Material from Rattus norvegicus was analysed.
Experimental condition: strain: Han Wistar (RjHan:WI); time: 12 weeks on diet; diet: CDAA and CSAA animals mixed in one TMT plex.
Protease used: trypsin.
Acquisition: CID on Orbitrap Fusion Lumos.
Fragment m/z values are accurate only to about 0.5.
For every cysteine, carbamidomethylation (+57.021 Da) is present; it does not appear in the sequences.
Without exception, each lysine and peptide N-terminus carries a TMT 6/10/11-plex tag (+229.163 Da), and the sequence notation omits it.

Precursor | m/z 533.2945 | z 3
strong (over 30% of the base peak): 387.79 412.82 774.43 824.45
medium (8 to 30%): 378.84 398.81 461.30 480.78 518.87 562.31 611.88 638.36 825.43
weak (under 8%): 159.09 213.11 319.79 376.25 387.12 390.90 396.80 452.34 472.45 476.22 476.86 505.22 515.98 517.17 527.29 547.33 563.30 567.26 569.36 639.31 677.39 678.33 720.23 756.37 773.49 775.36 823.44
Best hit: HSIAWPDGEK 99%
Modified residues: only the fixed ones; Molecular formula: C67[13C]8H114N16[15N]2O20; Theoretical neutral mass: 1596.8666 Da; Error: -3.1 ppm; Matched intensity: 88%; Cleavages seen: 7 of 9; From protein: 2-Hydroxyacid oxidase 2 (Hao2, Q07523); Residues: 81-90; Species: Rattus norvegicus; Observed mass: 1596.862 Da; Peptide ends: one end was not made by the enzyme
Labelled peaks:
ion	m/z
imm(W)	159.09
b4++	319.79
y1	376.25
y5-H2O++	378.84
y5++	387.79
b5++	412.82
b6++	461.30
y6++	480.78
y2	505.22
b7++	518.87
prec-H2O+++	527.29
y3	562.31
y3 iso1	563.30
b3	567.26
b9++	611.88
b4	638.36
b4 iso1	639.31
y4	677.39
y4 iso1	678.33
y5-H2O	756.37
y5	774.43
y5 iso1	775.36
b5	824.45
b5 iso1	825.43